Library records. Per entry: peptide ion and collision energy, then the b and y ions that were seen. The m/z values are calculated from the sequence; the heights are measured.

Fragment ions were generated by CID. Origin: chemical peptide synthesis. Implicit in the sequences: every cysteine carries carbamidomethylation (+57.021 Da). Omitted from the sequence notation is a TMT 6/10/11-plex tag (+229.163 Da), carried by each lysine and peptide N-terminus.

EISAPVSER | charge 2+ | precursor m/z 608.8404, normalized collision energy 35
175.119	11	y1
304.162	3	y2
359.213	72	b1
373.196	1	y7++
391.194	5	y3
472.297	38	b2
490.262	2	y4
559.329	47	b3
587.315	42	y5
630.366	98	b4
658.352	22	y6
727.419	16	b5
745.384	86	y7
826.487	79	b6
858.468	100	y8
913.519	25	b7
1042.562	54	b8

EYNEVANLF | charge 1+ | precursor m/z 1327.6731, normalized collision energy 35
522.276	5	b2
636.319	9	b3
765.362	41	b4
864.430	47	b5
935.467	40	b6
1049.510	68	b7
1162.594	100	b8

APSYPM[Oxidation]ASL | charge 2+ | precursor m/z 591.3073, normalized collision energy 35
219.134	8	y2
290.171	3	y3
301.207	7	b1
437.206	2	y4
485.292	5	b3
534.259	95	y5
648.355	100	b4
697.323	5	y6
881.407	7	y8
892.444	15	b6
963.481	19	b7

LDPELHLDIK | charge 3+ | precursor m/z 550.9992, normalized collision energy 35
343.254	2	b1
376.276	21	y1
427.768	22	y5++
458.281	93	b2
467.763	70	b6++
484.311	53	y6++
489.360	27	y2
524.305	25	b7++
581.819	36	b8++
597.358	100	y8++
604.387	60	y3
638.361	11	b9++
654.872	1	y9++
684.377	39	b4
717.471	54	y4
797.461	39	b5
854.530	3	y5
934.520	2	b6